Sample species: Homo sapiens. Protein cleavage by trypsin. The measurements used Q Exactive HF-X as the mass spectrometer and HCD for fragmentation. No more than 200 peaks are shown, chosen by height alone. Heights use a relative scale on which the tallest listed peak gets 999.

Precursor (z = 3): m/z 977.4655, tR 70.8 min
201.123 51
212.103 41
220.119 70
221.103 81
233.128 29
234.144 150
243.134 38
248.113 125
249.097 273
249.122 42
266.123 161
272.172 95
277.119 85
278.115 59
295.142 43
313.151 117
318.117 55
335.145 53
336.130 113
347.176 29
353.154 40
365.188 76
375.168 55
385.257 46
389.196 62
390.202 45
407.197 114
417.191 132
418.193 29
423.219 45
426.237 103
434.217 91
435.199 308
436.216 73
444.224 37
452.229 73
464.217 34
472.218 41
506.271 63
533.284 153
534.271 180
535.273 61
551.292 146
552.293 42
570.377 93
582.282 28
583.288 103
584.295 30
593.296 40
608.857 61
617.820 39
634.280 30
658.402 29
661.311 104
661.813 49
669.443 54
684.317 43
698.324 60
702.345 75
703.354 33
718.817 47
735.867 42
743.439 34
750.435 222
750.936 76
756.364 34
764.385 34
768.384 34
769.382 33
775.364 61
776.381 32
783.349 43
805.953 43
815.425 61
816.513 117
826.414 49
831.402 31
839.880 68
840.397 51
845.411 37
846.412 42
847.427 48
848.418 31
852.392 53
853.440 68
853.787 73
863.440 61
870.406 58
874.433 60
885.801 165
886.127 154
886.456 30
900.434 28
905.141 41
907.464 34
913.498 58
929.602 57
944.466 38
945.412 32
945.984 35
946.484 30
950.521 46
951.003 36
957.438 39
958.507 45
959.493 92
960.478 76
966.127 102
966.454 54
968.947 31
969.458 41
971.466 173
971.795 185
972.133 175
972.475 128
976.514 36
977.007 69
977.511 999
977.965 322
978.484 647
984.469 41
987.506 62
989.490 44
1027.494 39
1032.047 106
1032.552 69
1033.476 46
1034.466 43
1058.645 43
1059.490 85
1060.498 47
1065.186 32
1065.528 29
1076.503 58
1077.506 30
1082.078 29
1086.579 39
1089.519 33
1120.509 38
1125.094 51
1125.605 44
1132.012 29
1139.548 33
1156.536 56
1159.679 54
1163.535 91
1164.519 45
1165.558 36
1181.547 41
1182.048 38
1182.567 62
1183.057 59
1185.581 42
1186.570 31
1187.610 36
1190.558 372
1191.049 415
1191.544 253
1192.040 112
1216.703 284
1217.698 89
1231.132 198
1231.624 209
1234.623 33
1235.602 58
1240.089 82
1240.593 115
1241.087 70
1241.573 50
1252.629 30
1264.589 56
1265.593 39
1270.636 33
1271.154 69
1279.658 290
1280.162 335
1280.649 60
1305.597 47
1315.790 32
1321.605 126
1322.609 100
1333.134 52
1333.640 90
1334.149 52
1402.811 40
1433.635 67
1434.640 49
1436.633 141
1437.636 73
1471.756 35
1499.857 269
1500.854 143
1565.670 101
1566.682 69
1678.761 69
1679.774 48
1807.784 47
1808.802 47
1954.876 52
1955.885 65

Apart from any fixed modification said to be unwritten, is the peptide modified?
No, none.

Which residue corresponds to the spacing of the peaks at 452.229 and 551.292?
The peaks are 99.063 apart, matching valine (V) with residue mass 99.068.

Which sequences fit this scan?
QHSVVPSQIFELEDGTSSYKDFAMSK
Est. probability: 0.99
Other contenders: none

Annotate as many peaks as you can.
1190.558 → y21^2
435.199 → b4-NH3
249.097 → b2-NH3
534.271 → b5-NH3
971.466 → b18^2
266.123 → b2
533.284 → b5-H2O
234.144 → y2
551.292 → b5
1436.633 → y13
1321.605 → y12
248.113 → b2-H2O
313.151 → internal PSQ
1240.593 → y22^2 iso1
336.130 → b3-NH3
661.311 → y12^2
583.288 → y5
426.237 → internal PSQI
1565.670 → y14
1322.609 → y12 iso1
959.493 → b9-NH3
434.217 → b4-H2O
1163.535 → y10
1333.640 → y24^2 iso1
277.119 → internal FE
1059.490 → y9-NH3
1240.089 → y22^2
365.188 → y3
702.345 → internal PSQIFE
452.229 → b4
436.216 → y4
1437.636 → y13 iso1
1241.087 → y22^2 iso2
1566.682 → y14 iso1
1678.761 → y15
839.880 → y15^2
1955.885 → y17 iso1
863.440 → b8
535.273 → b5-NH3 iso1
698.324 → y6
1076.503 → y9
1235.602 → b11-NH3
1264.589 → y11
335.145 → b3-H2O
1954.876 → y17
1333.134 → y24^2
1334.149 → y24^2 iso2
661.813 → y12^2 iso1
826.414 → y7
1679.774 → y15 iso1
1807.784 → y16
718.817 → y13^2
1808.802 → y16 iso1
1060.498 → y9-NH3 iso1
958.507 → b9-H2O
390.202 → internal IFE
423.219 → b8-H2O^2
989.490 → y8
783.349 → y14^2
295.142 → internal PSQ-H2O
1034.466 → y18^2
249.122 → internal FE-CO
552.293 → b5 iso1
846.412 → b8-NH3
1181.547 → y21-H2O^2
353.154 → b3
1265.593 → y11 iso1
617.820 → b11-H2O^2
1182.048 → y21-H2O^2 iso1
243.134 → internal EL
845.411 → b8-H2O
1165.558 → b21-H2O^2
703.354 → internal PSQIFE iso1
1234.623 → b11-H2O
1089.519 → y19-H2O^2
968.947 → y17-H2O^2
1252.629 → b11
584.295 → y5 iso1
1077.506 → y9 iso1
347.176 → y3-H2O
582.282 → y10^2
Apparently also in the isolation window: YGGPPPDSVYSGQQPSVGTEIFVGKIPR (3+, m/z 978.17): y2 272.172, b3 278.115, b4 375.168, y3 385.257, b5 472.218, y6 669.443, y7 816.513, y10 1159.679, y11 1216.703, y13 1402.811, b14 1433.635, y14 1499.857